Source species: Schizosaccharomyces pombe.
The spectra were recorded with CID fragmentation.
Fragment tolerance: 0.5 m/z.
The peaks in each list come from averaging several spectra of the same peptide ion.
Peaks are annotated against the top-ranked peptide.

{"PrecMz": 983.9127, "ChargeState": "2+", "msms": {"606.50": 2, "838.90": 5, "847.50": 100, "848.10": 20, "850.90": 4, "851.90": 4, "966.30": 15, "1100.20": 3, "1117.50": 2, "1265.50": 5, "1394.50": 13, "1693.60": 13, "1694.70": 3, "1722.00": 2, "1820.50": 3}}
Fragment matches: y6 606.50, y16^2 847.50, b10-17 1100.20, b10 1117.50, y12 1265.50, y13 1394.50, y16 1693.60, y16 M+1 1694.70, b17 1820.50
Possible identities: {"C[+57.0215]LPSDEGNEDDESSSVVK": "fairly confident, 90%"}
Modified residues: carbamidomethylation on C1
Monoisotopic mass: 1965.8109 Da
Protein: Paired amphipathic helix protein pst1 (pst1, Q09750)
Position in protein: 1230-1247